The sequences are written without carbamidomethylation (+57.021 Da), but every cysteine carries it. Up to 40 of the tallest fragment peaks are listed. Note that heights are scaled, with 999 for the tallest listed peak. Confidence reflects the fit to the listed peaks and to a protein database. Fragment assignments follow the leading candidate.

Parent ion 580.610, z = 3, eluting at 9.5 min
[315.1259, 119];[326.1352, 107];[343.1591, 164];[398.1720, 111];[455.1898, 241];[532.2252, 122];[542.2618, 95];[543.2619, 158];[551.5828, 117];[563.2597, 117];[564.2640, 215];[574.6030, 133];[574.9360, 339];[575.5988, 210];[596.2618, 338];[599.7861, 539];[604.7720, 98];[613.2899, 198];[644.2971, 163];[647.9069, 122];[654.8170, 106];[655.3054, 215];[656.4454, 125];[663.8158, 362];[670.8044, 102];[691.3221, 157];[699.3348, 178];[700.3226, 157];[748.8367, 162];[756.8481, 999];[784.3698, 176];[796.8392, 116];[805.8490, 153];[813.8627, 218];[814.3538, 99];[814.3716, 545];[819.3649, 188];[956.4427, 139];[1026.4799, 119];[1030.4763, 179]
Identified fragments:
315.1259: int DAQ
326.1352: b_3-NH3
343.1591: b_3
542.2618: b_5
564.2640: y_10^2+
574.6030: precursor-H2O^3+
574.9360: precursor-NH3^3+
596.2618: b_6-NH3
599.7861: y_11^2+
613.2899: b_6
644.2971: y_6
654.8170: y_12-H2O^2+
655.3054: y_12-NH3^2+
663.8158: y_12^2+
699.3348: y_13^2+
756.8481: y_14^2+
784.3698: b_14^2+
813.8627: y_15^2+
1030.4763: y_9
Candidates, best first:
#1 LNDAQAPKEEDNNKPG (0.99)
Calculated mass: 1738.8122 Da
Bonds covered: 9 of 15
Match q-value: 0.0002
Measured neutral mass: 1738.808 Da
Peptide ends: one end was not made by the enzyme

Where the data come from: Sample organism: Homo sapiens. Proteolysis was carried out with trypsin. The instrument in this experiment was Bruker Daltonics timsTOF series.